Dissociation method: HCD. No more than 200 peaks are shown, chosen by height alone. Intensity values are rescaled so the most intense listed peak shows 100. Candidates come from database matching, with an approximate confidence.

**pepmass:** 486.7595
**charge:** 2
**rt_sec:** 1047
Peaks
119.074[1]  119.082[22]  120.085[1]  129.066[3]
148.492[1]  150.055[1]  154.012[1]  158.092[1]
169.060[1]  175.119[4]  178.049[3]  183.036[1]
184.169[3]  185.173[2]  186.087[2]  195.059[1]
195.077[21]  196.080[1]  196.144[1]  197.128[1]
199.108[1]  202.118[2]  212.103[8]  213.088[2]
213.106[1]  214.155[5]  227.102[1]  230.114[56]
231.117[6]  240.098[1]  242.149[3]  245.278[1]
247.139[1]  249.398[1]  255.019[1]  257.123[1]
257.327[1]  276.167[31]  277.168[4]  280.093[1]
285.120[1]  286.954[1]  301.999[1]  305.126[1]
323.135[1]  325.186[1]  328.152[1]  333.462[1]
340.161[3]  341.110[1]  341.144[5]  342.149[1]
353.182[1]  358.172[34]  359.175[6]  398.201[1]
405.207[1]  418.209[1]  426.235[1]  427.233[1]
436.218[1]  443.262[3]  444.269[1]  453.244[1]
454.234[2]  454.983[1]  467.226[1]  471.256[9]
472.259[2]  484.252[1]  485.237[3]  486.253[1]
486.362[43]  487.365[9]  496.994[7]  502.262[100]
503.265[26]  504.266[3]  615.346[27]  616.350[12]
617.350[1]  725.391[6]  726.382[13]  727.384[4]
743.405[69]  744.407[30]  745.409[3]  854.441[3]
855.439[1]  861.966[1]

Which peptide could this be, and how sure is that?
TQQIPETR
Match confidence: secure
Competing matches: nothing close

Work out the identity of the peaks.
y1-NH3 (158.092), y1 (175.119), internal PE-CO (199.108), a2 (202.118), b2-H2O (212.103), b2-NH3 (213.088), b2-H2O+i (213.106), internal QI-CO (214.155), internal PE (227.102), b2 (230.114), b2+i (231.117), internal QI (242.149), internal QQ (257.123), y2 (276.167), y2+i (277.168), internal PET (328.152), b3-H2O (340.161), b3-NH3 (341.144), b3-NH3+i (342.149), b3 (358.172), b3+i (359.175), y3 (405.207), a4 (443.262), a4+i (444.269), b4-H2O (453.244), b4-NH3 (454.234), b4 (471.256), b4+i (472.259), y4-H2O (484.252), y4 (502.262), y4+i (503.265), y4+2i (504.266), y5 (615.346), y5+i (616.350), y5+2i (617.350), y6-H2O (725.391), y6-NH3 (726.382), y6-NH3+i (727.384), y6 (743.405), y6+i (744.407), y6+2i (745.409), y7-NH3 (854.441), y7-NH3+i (855.439)

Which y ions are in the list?
y1, y2, y3, y4, y5 and y6.

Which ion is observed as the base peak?
The peak at m/z 502.262 is assigned to y4, which represents the last 4 residues (PETR), charge 1+.